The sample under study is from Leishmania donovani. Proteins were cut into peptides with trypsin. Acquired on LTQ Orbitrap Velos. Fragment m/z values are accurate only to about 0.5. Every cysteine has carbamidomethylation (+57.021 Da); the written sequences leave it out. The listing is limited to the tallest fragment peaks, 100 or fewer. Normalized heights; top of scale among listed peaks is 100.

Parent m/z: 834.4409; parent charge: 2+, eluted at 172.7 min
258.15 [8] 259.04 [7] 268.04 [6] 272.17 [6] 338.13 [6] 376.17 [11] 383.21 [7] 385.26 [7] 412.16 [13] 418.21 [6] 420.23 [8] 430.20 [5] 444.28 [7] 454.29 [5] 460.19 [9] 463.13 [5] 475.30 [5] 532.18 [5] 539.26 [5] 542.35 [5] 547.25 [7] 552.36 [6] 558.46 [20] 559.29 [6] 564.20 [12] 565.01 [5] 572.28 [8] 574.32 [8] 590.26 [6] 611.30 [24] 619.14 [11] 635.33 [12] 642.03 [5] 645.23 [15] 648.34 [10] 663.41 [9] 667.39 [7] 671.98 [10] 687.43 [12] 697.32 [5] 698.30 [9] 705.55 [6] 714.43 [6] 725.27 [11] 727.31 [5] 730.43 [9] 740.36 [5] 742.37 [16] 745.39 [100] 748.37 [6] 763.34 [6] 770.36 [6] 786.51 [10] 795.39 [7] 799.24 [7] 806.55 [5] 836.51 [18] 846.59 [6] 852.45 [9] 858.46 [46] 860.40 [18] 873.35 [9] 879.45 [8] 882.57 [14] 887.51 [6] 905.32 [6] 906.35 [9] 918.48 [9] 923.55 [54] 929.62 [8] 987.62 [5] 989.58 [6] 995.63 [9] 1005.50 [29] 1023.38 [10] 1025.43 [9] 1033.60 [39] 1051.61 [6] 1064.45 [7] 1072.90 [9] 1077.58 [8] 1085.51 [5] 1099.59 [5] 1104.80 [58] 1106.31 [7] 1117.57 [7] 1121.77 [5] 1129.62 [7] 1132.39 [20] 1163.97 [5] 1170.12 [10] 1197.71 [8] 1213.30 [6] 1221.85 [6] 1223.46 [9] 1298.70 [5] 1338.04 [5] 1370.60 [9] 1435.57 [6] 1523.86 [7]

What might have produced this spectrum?
LDFSSLFIPTADSVR - confident

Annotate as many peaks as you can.
b(3) = 376.17 | b(4) = 463.13 | b(5)-H2O = 532.18 | y(5) = 547.25 | a(6) = 635.33 | b(6)-H2O = 645.23 | y(6) = 648.34 | b(6) = 663.41 | y(7)-H2O = 727.31 | y(7) = 745.39 | y(8) = 858.46 | b(8) = 923.55 | y(9) = 1005.50

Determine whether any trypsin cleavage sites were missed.
Zero missed sites.

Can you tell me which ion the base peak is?
The peak at m/z 745.39 comes from y(7), that is, the last 7 residues (PTADSVR), charge 1+.